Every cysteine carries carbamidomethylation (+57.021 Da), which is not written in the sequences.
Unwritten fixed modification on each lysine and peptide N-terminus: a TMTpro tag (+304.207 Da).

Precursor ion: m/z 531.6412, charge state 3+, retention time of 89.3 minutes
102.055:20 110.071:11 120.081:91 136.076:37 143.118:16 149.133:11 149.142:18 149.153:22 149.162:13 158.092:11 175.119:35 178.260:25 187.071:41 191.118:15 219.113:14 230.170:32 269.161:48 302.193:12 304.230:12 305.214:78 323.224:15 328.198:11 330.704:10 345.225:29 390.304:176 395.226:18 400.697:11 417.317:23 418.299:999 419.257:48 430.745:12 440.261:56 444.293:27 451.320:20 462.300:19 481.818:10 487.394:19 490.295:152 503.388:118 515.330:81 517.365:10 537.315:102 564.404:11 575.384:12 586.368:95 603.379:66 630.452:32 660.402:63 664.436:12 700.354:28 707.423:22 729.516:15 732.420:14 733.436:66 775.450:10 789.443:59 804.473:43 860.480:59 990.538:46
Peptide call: NAIGEAFAAVGLR (99%)
PTMs: only the fixed ones; Chemical formula: C65[13C]7H118N18[15N]2O20; Mass error: +0.7 ppm; Explained intensity: 35%; Cleavages seen: 11 of 12; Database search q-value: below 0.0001; Source protein: Obscurin (Obscn, A2AAJ9); Residues: 85-97; Species: Mus musculus; Order taken from the database: G11-L12
Explained peaks: 175.12: y1 | 345.23: y3 | 444.29: y4 | 515.33: y5 | 586.37: y6 | 733.44: y7 | 804.47: y8 | 990.54: y10 | 419.26: b1 | 490.30: b2 | 603.38: b3 | 660.40: b4 | 789.44: b5 | 860.48: b6 | 158.09: y1-NH3 | 328.20: y3-NH3 | 462.30: a2 | 575.38: a3 | 102.06: Imm-E | 120.08: Imm-F | 305.21: whole tag

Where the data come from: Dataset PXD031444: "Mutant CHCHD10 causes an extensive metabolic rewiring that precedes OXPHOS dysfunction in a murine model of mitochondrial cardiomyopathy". Source organism: Mus musculus. Recorded for this sample: material: heart. Protease: trypsin. Spectra from Orbitrap Fusion Lumos, fragmentation method HCD.